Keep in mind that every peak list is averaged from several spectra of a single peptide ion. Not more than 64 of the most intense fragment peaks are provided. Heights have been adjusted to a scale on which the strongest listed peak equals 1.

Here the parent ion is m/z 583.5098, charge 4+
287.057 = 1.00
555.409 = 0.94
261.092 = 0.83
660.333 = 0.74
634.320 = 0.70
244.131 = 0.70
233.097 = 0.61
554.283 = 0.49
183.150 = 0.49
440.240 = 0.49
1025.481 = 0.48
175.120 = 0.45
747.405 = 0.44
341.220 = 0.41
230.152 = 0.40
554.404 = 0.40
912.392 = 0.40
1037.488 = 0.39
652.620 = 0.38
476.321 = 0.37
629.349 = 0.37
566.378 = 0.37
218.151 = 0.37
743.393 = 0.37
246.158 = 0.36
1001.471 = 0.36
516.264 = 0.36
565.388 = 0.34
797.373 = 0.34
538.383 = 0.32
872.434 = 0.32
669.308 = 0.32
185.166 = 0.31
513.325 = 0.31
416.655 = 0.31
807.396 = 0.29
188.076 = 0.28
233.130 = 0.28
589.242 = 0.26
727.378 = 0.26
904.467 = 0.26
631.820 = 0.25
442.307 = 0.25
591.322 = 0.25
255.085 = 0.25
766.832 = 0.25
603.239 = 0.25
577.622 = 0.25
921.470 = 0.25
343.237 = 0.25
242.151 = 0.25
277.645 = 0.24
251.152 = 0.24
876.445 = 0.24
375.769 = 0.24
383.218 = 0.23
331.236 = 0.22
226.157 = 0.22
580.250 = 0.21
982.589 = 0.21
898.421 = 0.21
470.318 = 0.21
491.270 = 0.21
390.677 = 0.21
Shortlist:
1) MELHCPQCQHVLDQDNGHAR [confident]
Modified residues: none | Calculated monoisotopic mass: 2330.0103 Da | Order taken from the database: M1-E2, L3-V11
Ion assignments:
175.120: y1
246.158: y2
383.218: y3
440.240: y4
554.283: y5
277.645: y5++
669.308: y6
797.373: y7
912.392: y8
1025.481: y9
261.092: b2
390.677: y7-NH3++
233.097: a2

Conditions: Sample origin: Escherichia coli. The peptide ions were fragmented by HCD.